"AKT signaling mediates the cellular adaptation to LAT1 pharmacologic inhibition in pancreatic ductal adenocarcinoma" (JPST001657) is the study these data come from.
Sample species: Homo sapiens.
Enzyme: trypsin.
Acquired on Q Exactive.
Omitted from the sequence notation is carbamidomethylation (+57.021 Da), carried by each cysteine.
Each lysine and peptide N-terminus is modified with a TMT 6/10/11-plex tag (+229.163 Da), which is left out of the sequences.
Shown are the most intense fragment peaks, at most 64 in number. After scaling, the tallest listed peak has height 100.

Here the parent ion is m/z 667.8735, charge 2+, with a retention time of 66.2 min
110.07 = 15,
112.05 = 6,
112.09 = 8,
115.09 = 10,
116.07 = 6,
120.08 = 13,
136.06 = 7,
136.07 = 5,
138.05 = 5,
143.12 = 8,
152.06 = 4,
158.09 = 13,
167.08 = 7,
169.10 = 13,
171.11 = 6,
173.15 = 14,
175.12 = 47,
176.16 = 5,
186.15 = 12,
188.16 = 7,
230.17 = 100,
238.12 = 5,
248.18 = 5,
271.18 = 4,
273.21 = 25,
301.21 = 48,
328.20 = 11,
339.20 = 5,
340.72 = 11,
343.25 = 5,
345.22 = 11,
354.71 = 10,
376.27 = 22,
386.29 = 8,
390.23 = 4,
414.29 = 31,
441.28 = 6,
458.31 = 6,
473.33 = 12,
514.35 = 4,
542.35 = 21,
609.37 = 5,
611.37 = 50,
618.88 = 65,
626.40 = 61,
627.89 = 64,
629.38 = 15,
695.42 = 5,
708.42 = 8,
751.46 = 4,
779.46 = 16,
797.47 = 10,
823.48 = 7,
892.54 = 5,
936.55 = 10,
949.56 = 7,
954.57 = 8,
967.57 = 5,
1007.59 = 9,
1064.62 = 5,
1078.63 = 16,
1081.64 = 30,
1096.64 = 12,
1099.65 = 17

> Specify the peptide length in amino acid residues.
A total of 10 residues.

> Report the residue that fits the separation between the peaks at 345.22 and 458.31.
The peaks are 113.09 apart, matching leucine or isoleucine (L/I) with residue mass 113.08.

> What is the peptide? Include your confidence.
ALQS(ph)PALGLR (confidence 99%)

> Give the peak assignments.
y1 at 175.12; y3 at 345.22; y4 at 458.31; y6 at 626.40; b1 at 301.21; b2 at 414.29; b3 at 542.35; y1-NH3 at 158.09; y2-NH3 at 271.18; y3-NH3 at 328.20; y4-NH3 at 441.28; y6-NH3 at 609.37; y7-H3PO4 at 695.42; y8-H3PO4 at 823.48; y9-H3PO4 at 936.55; b4-H3PO4 at 611.37; b5-H3PO4 at 708.42; b6-H3PO4 at 779.46; b7-H3PO4 at 892.54; b8-H3PO4 at 949.56; a1 at 273.21; a2 at 386.29; a3 at 514.35; precursor-H3PO4++ at 618.88; internal LG-CO at 143.12; internal PA at 169.10; internal LG at 171.11; internal PALG at 339.20; Imm-R-NH3 at 112.09; intact tag at 230.17

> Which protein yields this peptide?
Ras GTPase-activating-like protein IQGAP1 (IQGAP1, P46940), residues 327 to 336.

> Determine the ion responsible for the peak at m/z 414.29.
mz=414.29; ion=b2; description=the first 2 residues (AL), charge 1+

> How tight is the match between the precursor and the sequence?
Using the theoretical m/z of 667.8734, one obtains an error of +0.2 ppm.

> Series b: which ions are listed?
b1, b2 and b3.